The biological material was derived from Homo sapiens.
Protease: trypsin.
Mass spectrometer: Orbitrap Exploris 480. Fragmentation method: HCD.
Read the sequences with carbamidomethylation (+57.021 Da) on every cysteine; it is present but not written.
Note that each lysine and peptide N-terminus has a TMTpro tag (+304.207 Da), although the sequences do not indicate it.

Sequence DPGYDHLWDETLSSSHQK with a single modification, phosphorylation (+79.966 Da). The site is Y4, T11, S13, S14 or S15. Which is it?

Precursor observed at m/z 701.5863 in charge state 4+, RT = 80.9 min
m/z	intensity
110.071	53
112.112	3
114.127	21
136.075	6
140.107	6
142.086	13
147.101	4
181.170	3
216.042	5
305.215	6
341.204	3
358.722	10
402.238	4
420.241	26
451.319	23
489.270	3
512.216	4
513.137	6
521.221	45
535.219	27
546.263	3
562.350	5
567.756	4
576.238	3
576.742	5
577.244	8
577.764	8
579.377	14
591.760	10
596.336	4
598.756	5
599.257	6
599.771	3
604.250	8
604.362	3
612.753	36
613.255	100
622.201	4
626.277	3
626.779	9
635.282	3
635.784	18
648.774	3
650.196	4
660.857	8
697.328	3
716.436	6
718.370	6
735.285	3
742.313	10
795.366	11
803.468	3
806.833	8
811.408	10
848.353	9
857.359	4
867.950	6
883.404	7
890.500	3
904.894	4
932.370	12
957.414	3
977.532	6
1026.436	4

Judged by b6++ at 535.219, y11++ at 811.408 and b5+ at 932.370, the fit is to Y4 and not to T11. The ions b6++ at 535.219, y11++ at 811.408 and b5+ at 932.370 fit Y4 and not S13. Localization to Y4 is in line with b6++ at 535.219, y11++ at 811.408 and b5+ at 932.370; localization to S14 is not. The site turns out to be Y4: DPGY(ph)DHLWDETLSSSHQK.

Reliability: 99%
Assigned peaks: 110.071 = imm H; 136.075 = imm Y; 216.042 = imm Y(ph); 305.215 = intact tag; 358.722 = y3++; 402.238 = y4++; 420.241 = b1+; 451.319 = y1+; 489.270 = y6++; 513.137 = int PGY(ph)D; 535.219 = b6++; 562.350 = y2-NH3+; 579.377 = y2+; 591.760 = b7++; 596.336 = y8++; 650.196 = int PGY(ph)DH; 660.857 = y9++; 697.328 = prec-NH3++++; 716.436 = y3+; 718.370 = y10++; 742.313 = b9++; 795.366 = y17+++; 803.468 = y4+; 806.833 = b10++; 811.408 = y11++; 848.353 = b11-H2O++; 857.359 = b11++; 867.950 = y12++; 890.500 = y5+; 904.894 = b12-H2O++; 932.370 = b5+; 957.414 = b13++; 977.532 = y6+